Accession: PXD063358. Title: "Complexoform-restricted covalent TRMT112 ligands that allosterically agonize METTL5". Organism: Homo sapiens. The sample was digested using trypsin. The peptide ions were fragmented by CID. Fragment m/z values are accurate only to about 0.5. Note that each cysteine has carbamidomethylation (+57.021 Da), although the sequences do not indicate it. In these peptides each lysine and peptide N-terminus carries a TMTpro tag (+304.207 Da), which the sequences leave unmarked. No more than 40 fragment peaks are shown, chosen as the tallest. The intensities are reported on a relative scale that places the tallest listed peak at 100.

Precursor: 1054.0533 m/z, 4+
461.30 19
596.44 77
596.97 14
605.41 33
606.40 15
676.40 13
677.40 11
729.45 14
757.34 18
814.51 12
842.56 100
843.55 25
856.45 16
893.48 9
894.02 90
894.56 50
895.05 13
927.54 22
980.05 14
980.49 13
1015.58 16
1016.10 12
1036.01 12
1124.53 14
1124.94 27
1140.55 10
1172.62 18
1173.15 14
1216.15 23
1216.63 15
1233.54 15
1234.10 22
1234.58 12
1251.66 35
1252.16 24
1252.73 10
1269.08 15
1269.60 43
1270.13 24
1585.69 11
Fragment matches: {"y5": 927.54, "y10(2+)": 894.02, "y12(2+)": 980.05, "y13(2+)": 1015.58, "y16(2+)": 1172.62, "y17(2+)": 1216.15, "y18(2+)": 1251.66, "y26(3+)": 1124.94, "b2": 461.30, "b5": 729.45, "b6": 842.56, "b14(2+)": 856.45, "a6": 814.51, "b6 iso1": 843.55}
Top hit: GVPNGIPAEDSEQLASGQEAGDPGCLKPLHEK (high, 90%)
Mods: only the fixed ones
Chemical formula: C163[13C]21H297N43[15N]6O60S
Calculated monoisotopic mass: 4212.1943 Da
Intensity explained: 45%
Bonds covered: 10 of 31
Source protein: Integrin alpha-L (ITGAL, P20701)
Location: 1130-1161
Taxon: Homo sapiens